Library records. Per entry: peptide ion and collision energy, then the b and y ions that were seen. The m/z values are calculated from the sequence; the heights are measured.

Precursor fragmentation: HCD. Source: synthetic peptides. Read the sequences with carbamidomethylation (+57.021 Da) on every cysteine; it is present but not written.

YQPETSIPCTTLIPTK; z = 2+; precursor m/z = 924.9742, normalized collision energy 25
779.413,100 y14²⁺ | 1030.560,76 y9 | 1557.819,43 y14 | 345.213,26 y3 | 292.129,25 b2
1331.724,9 y12 | 819.388,8 b7 | 1230.676,8 y11 | 1143.644,5 y10 | 458.297,3 y4
916.441,3 b8 | 1504.735,3 b13 | 619.272,2 b5 | 706.304,2 b6 | 843.443,2 y15²⁺
1460.766,2 y13

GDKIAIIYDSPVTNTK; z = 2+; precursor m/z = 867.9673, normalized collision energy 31
1137.579,100 y10 | 1024.495,95 y9 | 414.235,87 b4 | 485.272,79 b5 | 598.356,75 b6
1321.700,63 y12 | 746.404,58 y7 | 1250.663,49 y11 | 659.372,47 y6 | 463.251,38 y4
861.431,36 y8 | 301.151,27 b3 | 711.440,24 b7 | 362.203,13 y3 | 1434.784,11 y13
248.160,8 y2 | 874.503,8 b8 | 989.530,6 b9 | 147.113,5 y1 | 781.943,5 y14²⁺
1076.562,3 b10 | 1272.683,2 b12

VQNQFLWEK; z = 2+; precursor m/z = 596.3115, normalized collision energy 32
964.489,100 y7 | 462.235,70 y3 | 228.134,65 b2 | 147.113,47 y1 | 575.319,37 y4
722.387,34 y5 | 276.155,23 y2 | 850.446,12 y6 | 1092.547,10 y8 | 470.236,6 b4
342.177,5 b3 | 916.468,3 b7 | 1045.510,3 b8

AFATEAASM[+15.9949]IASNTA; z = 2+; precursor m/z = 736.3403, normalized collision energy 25
219.113,100 b2 | 191.103,88 y2 | 290.150,72 b3 | 662.314,56 b7 | 591.277,54 b6
391.198,52 b4 | 1009.466,48 b10 | 520.240,47 b5 | 1080.503,44 b11 | 576.299,35 y6
463.215,34 y5 | 392.178,32 y4 | 810.366,31 y8 | 896.382,31 b9 | 305.146,25 y3
1081.483,25 y11 | 952.440,19 y10 | 749.346,17 b8 | 723.334,16 y7 | 881.403,15 y9
1167.535,10 b12 | 1182.531,8 y12 | 1281.578,8 b13

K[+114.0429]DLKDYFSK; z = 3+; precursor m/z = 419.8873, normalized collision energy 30
659.304,100 y5 | 450.745,95 y7²⁺ | 234.145,58 y2 | 544.277,41 y4 | 787.398,38 y6
147.113,34 y1 | 508.258,31 y8²⁺ | 381.213,30 y3 | 394.203,29 y6²⁺ | 1015.509,26 y8
900.483,19 y7 | 358.172,6 b2

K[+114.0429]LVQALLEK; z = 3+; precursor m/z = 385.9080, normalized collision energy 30
356.229,100 b2 | 389.239,87 y3 | 573.361,84 y5 | 147.113,70 y1 | 455.298,70 b3
276.155,64 y2 | 701.419,55 y6 | 502.324,40 y4 | 583.356,20 b4 | 654.393,14 b5
800.488,9 y7

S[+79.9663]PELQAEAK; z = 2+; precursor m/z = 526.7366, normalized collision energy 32
659.372,100 y6 | 443.237,63 y8²⁺ | 218.150,38 y2 | 788.415,29 y7 | 147.113,27 y1
546.288,27 y5 | 418.230,24 y4 | 885.468,13 y8 | 394.101,8 b3 | 265.058,7 b2
347.193,7 y3

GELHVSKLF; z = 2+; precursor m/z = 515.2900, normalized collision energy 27
432.751,100 b8²⁺ | 166.086,81 y1 | 422.258,80 y7²⁺ | 536.283,78 b5 | 365.716,77 y6²⁺
751.410,64 b7 | 437.214,47 b4 | 593.366,44 y5 | 864.494,44 b8 | 279.170,39 y2
730.425,38 y6 | 494.297,34 y4 | 187.071,24 b2 | 376.208,23 b7²⁺ | 623.315,23 b6
843.509,13 y7 | 407.265,8 y3 | 300.155,7 b3

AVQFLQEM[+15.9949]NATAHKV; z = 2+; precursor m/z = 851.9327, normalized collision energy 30
299.171,100 b3 | 446.240,60 b4 | 1144.542,49 y10 | 1016.483,40 y9 | 1257.626,34 y11
1404.694,33 y12 | 383.240,31 y3 | 766.880,28 y13²⁺ | 171.113,25 b2 | 246.181,24 y2
887.440,22 y8 | 555.325,18 y5 | 559.324,16 b5 | 702.851,16 y12²⁺ | 454.277,15 y4
626.362,10 y6 | 740.405,10 y7 | 816.425,9 b7 | 629.316,6 y11²⁺

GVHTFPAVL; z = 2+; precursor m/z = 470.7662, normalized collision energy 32
710.362,100 b7 | 132.102,79 y1 | 542.272,65 b5 | 395.204,45 b4 | 294.156,29 b3
320.166,26 b6²⁺ | 231.170,24 y2 | 809.430,14 b8 | 639.325,10 b6 | 355.685,4 b7²⁺
399.260,1 y4 | 405.219,1 b8²⁺

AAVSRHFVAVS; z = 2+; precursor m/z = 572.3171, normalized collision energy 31
470.262,100 b9²⁺ | 434.743,50 b8²⁺ | 385.209,33 b7²⁺ | 519.796,13 b10²⁺ | 622.342,10 b6
939.516,10 b9 | 868.479,7 b8 | 205.118,6 y2 | 769.410,6 b7 | 311.675,3 b6²⁺
902.484,3 y8 | 143.081,2 b2 | 485.283,2 b5 | 1001.553,2 y9 | 242.150,1 b3
276.155,1 y3 | 501.280,1 y9²⁺

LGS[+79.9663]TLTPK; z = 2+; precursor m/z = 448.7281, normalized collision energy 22
244.166,100 y2 | 783.365,90 y7 | 726.343,47 y6 | 345.213,46 y3 | 171.113,44 b2
559.345,24 y5 | 147.113,14 y1 | 338.111,13 b3 | 458.297,13 y4 | 653.291,7 b6
392.186,3 y7²⁺ | 552.243,2 b5

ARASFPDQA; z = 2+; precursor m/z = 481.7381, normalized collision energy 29
533.283,100 b5 | 745.363,48 b7 | 315.672,8 b6²⁺ | 373.185,6 b7²⁺ | 386.215,6 b4
218.114,5 y2 | 430.193,5 y4 | 873.421,2 b8 | 228.146,1 b2

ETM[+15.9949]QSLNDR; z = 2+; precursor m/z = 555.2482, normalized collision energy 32
604.305,100 y5 | 732.363,68 y6 | 517.273,46 y4 | 404.189,44 y3 | 175.119,25 y1
440.203,17 y7²⁺ | 290.146,16 y2 | 879.399,13 y7 | 490.727,6 y8²⁺ | 231.098,4 b2
378.133,3 b3